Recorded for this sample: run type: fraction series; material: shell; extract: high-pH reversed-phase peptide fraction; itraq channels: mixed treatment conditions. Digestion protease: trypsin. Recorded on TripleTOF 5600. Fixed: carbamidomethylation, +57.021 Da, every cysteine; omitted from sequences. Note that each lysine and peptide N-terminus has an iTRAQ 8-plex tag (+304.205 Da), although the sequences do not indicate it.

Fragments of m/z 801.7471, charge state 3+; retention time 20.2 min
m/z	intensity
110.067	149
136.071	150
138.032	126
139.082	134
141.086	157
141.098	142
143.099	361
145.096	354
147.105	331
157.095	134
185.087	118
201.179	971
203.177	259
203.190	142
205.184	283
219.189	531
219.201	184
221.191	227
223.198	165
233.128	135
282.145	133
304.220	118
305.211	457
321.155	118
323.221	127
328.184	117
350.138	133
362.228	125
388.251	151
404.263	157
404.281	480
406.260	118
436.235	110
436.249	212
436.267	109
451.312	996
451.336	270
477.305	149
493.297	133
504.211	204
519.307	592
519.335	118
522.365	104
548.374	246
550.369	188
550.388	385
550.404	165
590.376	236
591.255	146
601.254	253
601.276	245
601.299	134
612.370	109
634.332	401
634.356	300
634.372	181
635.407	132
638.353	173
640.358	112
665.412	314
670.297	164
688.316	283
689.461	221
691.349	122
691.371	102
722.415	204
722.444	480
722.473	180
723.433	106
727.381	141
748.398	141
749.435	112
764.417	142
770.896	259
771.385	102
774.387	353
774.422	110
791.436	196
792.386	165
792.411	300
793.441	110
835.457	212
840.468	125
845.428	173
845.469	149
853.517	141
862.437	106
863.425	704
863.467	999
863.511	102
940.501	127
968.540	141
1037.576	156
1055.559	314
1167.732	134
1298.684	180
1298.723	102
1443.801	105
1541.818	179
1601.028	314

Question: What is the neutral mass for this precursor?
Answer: M = (m/z − 1.00728) × 3 = 2402.219 Da.

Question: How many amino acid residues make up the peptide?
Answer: Length: 18 residues.

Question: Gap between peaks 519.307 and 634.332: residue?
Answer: The step is 115.025; asparagine (N) with deamidation has residue mass 115.027 and matches it.

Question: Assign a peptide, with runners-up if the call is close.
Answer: VDN[Deamidated]GTAPPSGFDSMGDVK
Reliability: 99%

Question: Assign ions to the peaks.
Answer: [(451.312, "y1"), (863.425, "b6"), (519.307, "b2"), (404.281, "b1"), (722.444, "y4"), (305.211, "tag ion"), (634.332, "b3"), (550.388, "y2"), (774.387, "b5-H2O"), (665.412, "y3"), (792.411, "b5"), (770.896, "y12 2+"), (835.457, "y5-H2O"), (504.211, "int(PSGFD)"), (845.428, "b6-H2O"), (282.145, "int(PPS)"), (940.501, "y6"), (691.349, "b4")]

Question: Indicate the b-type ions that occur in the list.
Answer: b1, b2, b3, b4, b5 and b6.

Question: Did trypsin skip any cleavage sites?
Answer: The peptide contains none.